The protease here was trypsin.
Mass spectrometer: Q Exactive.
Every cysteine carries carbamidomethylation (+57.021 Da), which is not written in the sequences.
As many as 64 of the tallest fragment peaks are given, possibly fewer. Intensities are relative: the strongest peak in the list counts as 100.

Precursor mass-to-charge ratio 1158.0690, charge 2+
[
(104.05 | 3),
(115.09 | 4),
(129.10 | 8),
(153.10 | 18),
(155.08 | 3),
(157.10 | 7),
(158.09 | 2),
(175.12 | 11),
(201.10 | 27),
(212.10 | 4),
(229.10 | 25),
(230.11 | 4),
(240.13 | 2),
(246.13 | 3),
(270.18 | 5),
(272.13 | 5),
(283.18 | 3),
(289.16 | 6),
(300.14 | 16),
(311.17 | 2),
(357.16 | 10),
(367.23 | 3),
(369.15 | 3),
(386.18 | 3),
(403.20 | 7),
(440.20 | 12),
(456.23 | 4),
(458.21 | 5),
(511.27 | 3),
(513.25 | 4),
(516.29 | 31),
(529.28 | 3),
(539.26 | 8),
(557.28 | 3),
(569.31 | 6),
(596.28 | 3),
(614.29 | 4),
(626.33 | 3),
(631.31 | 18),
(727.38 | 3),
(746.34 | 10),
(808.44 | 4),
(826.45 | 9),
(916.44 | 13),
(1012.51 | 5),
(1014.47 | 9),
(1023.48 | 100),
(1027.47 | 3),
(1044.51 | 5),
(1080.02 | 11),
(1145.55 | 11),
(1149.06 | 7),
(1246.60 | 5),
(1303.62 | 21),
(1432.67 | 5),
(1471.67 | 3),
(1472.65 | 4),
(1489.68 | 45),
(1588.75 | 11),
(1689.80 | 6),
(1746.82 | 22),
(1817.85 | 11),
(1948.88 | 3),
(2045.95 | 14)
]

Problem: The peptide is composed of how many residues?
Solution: Residues: 23.

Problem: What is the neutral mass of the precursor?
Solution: Result 2314.123 Da; calc: (m/z − 1.00728) × 2.

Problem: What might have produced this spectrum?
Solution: GVIPMAGTVGEGTTQGLDDLNNR
Match confidence: confident
Competing matches: nothing close

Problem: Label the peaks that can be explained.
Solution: immonium M 104.05, a2 129.10, b2 157.10, y1-NH3 158.09, y1 175.12, internal PM-CO 201.10, internal TQ-H2O 212.10, internal PM 229.10, internal TQ 230.11, b3 270.18, y2-NH3 272.13, y2 289.16, internal PMA 300.14, internal PMAG 357.16, b4 367.23, y3-NH3 386.18, y3 403.20, internal PMAGT 458.21, y4 516.29, internal PMAGTV 557.28, b6 569.31, y5-NH3 614.29, b7 626.33, y5 631.31, b8 727.38, y6 746.34, b9-H2O 808.44, b9 826.45, y8 916.44, b11 1012.51, y20-H2O 2+ 1014.47, y20 2+ 1023.48, y9-NH3 1027.47, y9 1044.51, y21 2+ 1080.02, y10 1145.55, precursor-H2O 2+ 1149.06, y11 1246.60, y12 1303.62, y13 1432.67, y14-H2O 1471.67, y14-NH3 1472.65, y14 1489.68, y15 1588.75, y16 1689.80, y17 1746.82, y18 1817.85, y20 2045.95

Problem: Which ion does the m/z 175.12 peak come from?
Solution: The ion y1 accounts for m/z 175.12: the last residue (R), charge 1+.